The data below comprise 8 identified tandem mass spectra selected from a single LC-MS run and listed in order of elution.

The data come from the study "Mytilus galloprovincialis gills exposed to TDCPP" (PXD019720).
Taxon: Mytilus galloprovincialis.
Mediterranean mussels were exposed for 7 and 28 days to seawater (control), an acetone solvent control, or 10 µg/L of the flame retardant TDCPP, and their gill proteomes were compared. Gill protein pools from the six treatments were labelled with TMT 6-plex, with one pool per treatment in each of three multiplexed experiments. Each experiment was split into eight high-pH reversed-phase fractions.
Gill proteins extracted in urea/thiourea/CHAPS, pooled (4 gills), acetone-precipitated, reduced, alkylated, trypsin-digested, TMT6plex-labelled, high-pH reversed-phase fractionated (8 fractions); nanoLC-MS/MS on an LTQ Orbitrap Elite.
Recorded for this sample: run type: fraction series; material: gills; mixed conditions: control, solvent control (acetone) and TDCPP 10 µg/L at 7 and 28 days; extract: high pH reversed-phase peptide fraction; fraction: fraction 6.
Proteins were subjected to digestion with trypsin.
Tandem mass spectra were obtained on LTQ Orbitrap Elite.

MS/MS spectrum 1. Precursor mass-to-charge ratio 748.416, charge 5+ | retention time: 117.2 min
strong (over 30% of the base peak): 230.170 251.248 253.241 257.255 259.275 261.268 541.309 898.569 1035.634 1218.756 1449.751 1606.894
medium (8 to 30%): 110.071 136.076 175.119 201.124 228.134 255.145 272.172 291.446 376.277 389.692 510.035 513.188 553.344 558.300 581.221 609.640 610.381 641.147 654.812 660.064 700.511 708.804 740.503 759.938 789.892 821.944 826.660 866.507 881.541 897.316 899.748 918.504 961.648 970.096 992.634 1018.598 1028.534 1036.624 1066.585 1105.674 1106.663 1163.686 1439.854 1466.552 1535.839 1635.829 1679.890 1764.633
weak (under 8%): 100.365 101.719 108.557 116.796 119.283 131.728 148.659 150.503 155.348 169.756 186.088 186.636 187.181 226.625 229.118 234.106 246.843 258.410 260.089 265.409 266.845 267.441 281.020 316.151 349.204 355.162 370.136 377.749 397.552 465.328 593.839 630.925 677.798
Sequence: [+229.1629]-K[+229.1629]IYQNIQDGSLDLNAAESGVQHK[+229.1629]PATPR - good
PTMs: a TMT 6/10/11-plex tag on the N-terminus, a TMT 6/10/11-plex tag on K1 and a TMT 6/10/11-plex tag on K23 | Chemical formula: C155[13C]12H272N43[15N]3O50 | Bond coverage: 12 of 27 | From protein: Ras-related protein Rab-14 (MGAL_10B031059, A0A8B6CUP7) | Location: 775-802 | Residues the ladder does not order: K1-I2, Y3-N5, Q7-G9, S10-A15, E17-V20, P24-T26
Fragment ions:
541.309	y5
1606.894	y13
230.170	tag ion
898.569	y6
1035.634	y7
1218.756	b6
1163.686	y8
1105.674	b5
700.511	b2
1535.839	y12
110.071	immonium H
553.344	b5++
175.119	y1
255.145	y2-NH3
1066.585	b15++
1018.598	y7-NH3
759.938	b9++
272.172	y2
136.076	immonium Y
881.541	y6-NH3
260.089	internal DGS
316.151	internal SLD

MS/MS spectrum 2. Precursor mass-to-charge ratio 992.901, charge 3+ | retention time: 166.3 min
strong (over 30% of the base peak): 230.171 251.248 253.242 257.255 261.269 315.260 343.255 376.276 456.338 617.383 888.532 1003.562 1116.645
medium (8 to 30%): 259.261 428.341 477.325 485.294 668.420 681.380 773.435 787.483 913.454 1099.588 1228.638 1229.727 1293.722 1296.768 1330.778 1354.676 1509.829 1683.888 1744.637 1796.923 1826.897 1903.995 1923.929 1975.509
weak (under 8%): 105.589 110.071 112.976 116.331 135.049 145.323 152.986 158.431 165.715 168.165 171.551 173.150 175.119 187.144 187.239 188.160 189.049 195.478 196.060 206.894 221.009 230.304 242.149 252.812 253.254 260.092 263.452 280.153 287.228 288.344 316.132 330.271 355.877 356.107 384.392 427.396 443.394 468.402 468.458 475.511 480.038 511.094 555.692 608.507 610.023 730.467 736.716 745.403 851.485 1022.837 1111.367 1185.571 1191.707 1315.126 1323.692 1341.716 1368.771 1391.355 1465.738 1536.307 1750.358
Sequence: [+229.1629]-IIPDK[+229.1629]DNNTLTIIDTGIGM[+15.9949]TK[+229.1629] - good
PTMs: a TMT 6/10/11-plex tag on the N-terminus, a TMT 6/10/11-plex tag on K5, oxidation on M19 and a TMT 6/10/11-plex tag on K21 | Chemical formula: C122[13C]12H229N28[15N]3O41S | Bond coverage: 8 of 20 | Residues the ladder does not order: P3-D4, K5-T11, I12-T15, G16-I17, G18-M19
Fragment ions:
230.171	tag ion
343.255	b1
1003.562	y8-CH4SO
456.338	b2
617.383	y4-CH4SO
888.532	y7-CH4SO
1116.645	y9-CH4SO
315.260	a1
376.276	y1
668.420	b4
1229.727	y10-CH4SO
787.483	y6-CH4SO
477.325	y2
1330.778	y11-CH4SO
681.380	y4
428.341	a2
1293.722	y10
730.467	y5-CH4SO
851.485	y6

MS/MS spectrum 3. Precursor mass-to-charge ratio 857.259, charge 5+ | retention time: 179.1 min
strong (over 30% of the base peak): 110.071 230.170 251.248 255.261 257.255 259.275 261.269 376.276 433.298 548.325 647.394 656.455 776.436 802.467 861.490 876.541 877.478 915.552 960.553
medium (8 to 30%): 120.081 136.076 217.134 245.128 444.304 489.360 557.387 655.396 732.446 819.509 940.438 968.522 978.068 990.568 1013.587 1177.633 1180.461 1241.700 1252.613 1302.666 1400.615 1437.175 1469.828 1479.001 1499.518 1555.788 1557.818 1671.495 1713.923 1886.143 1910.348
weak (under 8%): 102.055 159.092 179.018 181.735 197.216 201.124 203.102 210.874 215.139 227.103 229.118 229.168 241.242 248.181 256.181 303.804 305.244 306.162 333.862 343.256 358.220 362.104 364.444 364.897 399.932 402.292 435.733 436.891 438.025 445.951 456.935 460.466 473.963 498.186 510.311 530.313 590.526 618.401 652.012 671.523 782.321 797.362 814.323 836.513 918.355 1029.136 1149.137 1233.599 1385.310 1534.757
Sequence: [+229.1629]-TLLVYGHLDVQPAHK[+229.1629]DDGWDTEPFVLTEVDGK[+229.1629] - good
PTMs: a TMT 6/10/11-plex tag on the N-terminus, a TMT 6/10/11-plex tag on K15 and a TMT 6/10/11-plex tag on K32 | Chemical formula: C187[13C]12H304N43[15N]3O58 | Bond coverage: 12 of 31 | From protein: Cytosolic nonspecific dipeptidase (MGAL_10B086191, A0A8B6FDT4) | Location: 146-177 | Residues the ladder does not order: T1-L2, Y5-G6, H7-D9, V10-V25
Fragment ions:
548.325	y3
647.394	y4
433.298	y2
877.478	y6
776.436	y5
230.170	tag ion
376.276	y1
110.071	immonium H
876.541	b6
656.455	b4
120.081	immonium F
1241.700	b9
136.076	immonium Y
990.568	y7
557.387	b3
444.304	b2
102.055	immonium E
530.313	y3-H2O
159.092	immonium W

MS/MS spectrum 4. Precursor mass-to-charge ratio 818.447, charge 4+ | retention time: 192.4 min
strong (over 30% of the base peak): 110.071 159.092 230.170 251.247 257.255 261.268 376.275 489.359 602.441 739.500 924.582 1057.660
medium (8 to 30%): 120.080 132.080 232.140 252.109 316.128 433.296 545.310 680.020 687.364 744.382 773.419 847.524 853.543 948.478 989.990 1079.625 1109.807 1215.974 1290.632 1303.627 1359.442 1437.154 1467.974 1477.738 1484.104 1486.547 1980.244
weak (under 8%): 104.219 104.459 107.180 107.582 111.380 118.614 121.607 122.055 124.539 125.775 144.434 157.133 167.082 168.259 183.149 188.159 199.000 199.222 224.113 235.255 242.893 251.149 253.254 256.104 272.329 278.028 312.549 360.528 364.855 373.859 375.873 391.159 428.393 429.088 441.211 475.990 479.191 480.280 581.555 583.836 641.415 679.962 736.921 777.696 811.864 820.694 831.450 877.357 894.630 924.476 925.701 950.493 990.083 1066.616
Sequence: [+229.1629]-LSDIDK[+229.1629]DGMLDADEWALANHLIK[+229.1629] - good
PTMs: a TMT 6/10/11-plex tag on the N-terminus, a TMT 6/10/11-plex tag on K6 and a TMT 6/10/11-plex tag on K23 | Chemical formula: C137[13C]12H239N32[15N]3O44S | Bond coverage: 10 of 22 | From protein: EH domain-containing protein 1 (MGAL_10B084534, A0A8B6D865) | Location: 564-586 | Residues the ladder does not order: L1-D3, I4-D5, K6-D11, A12-D13, E14-L17
Fragment ions:
489.359	y2
602.441	y3
159.092	immonium W
110.071	immonium H
376.275	y1
230.170	tag ion
924.582	y6
739.500	y4
545.310	b3
853.543	y5
773.419	b5
924.476	b13++
831.450	b11++

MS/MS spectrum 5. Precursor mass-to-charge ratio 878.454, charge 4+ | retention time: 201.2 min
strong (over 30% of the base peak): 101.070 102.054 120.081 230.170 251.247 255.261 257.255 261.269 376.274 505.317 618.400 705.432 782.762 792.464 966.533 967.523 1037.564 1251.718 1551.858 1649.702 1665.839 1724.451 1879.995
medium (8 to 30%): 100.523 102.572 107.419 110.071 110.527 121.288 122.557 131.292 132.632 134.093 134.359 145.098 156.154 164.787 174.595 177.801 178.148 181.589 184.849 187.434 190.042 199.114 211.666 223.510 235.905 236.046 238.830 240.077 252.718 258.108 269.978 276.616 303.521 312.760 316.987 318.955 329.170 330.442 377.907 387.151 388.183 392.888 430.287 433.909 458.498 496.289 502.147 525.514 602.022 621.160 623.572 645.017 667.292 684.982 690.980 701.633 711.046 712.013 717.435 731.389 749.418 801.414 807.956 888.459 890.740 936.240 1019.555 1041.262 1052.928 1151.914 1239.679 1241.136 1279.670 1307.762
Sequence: [+229.1629]-EK[+229.1629]LC[+57.0215]YVALDFEQEMSTAASSSSLEK[+229.1629] - good
PTMs: a TMT 6/10/11-plex tag on the N-terminus, a TMT 6/10/11-plex tag on K2, carbamidomethylation on C4 and a TMT 6/10/11-plex tag on K25 | Chemical formula: C144[13C]12H251N32[15N]3O51S2 | Bond coverage: 8 of 24 | Residues the ladder does not order: E1-V6, A7-A17
Fragment ions:
120.081	immonium F
792.464	y5
966.533	y7
505.317	y2
230.170	tag ion
1037.564	y8
705.432	y4
376.274	y1
1251.718	b6
618.400	y3
102.054	immonium E
101.070	immonium Q
1019.555	y8-H2O
387.151	internal EQE

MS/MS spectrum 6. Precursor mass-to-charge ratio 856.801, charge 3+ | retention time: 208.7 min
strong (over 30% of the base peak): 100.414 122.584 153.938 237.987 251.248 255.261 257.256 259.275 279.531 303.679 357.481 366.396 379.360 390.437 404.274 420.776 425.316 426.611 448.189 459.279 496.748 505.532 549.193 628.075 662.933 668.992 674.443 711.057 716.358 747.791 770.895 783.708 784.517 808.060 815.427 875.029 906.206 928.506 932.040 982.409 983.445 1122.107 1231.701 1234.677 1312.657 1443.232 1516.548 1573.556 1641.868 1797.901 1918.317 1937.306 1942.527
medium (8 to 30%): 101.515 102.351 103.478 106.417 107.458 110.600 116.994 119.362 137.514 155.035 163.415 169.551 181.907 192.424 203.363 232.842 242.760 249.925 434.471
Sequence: [+229.1629]-SAAPC[+57.0215]VLFFDELDSIAK[+229.1629]AR - good
PTMs: a TMT 6/10/11-plex tag on the N-terminus, carbamidomethylation on C5 and a TMT 6/10/11-plex tag on K17 | Chemical formula: C110[13C]8H188N26[15N]2O33S | Bond coverage: 6 of 18 | From protein: Transitional endoplasmic reticulum ATPase (MGAL_10B073396, A0A8B6DJV9) | Location: 509-527 | Residues the ladder does not order: S1-A3, P4-C5, F8-D10, E11-I15, A16-R19
Fragment ions:
815.427	b6
459.279	b3
1231.701	y9
716.358	b5
928.506	b7
674.443	y4

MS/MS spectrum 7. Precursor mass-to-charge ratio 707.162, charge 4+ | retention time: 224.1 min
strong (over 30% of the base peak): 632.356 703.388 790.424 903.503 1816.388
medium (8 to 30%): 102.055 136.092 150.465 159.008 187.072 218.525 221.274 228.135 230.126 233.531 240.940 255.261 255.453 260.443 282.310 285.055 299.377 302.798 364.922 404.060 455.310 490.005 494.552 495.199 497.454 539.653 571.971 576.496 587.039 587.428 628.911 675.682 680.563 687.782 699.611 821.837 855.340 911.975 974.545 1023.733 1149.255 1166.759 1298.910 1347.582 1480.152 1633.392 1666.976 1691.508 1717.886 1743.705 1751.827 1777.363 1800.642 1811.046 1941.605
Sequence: [+229.1629]-K[+229.1629]PLLIIAEDVDGEALSAMVLNR - good
PTMs: a TMT 6/10/11-plex tag on the N-terminus and a TMT 6/10/11-plex tag on K1 | Chemical formula: C120[13C]8H219N29[15N]2O37S | Bond coverage: 7 of 21 | From protein: Chaperonin GroEL (MGAL_10B065034, A0A8B6GSX9) | Location: 267-288 | Residues the ladder does not order: P2-I5, I6-E13, M18-R22
Fragment ions:
790.424	y7
903.503	y8
703.388	y6
632.356	y5
102.055	immonium E
974.545	y9
587.428	b1
1023.733	b5

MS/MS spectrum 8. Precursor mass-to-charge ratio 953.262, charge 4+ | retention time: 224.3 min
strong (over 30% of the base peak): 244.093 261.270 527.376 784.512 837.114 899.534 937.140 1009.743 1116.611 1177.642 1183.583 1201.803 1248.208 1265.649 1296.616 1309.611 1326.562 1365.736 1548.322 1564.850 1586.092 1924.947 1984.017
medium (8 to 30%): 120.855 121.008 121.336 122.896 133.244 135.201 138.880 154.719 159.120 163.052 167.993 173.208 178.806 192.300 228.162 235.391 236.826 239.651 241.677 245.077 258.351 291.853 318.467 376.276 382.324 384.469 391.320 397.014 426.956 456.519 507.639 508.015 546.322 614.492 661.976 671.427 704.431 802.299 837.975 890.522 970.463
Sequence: [+229.1629]-LLASGLDESDQTAVDQFLLSLDGTENK[+229.1629]DK[+229.1629] - good
PTMs: a TMT 6/10/11-plex tag on the N-terminus, a TMT 6/10/11-plex tag on K27 and a TMT 6/10/11-plex tag on K29 | Chemical formula: C157[13C]12H276N37[15N]3O58 | Bond coverage: 7 of 28 | Residues the ladder does not order: L1-A3, S4-G5, E8-L19, S20-T24, E25-D28
Fragment ions:
899.534	b7
784.512	b6
527.376	b3
1564.850	y10
671.427	b5
376.276	y1
546.322	y5++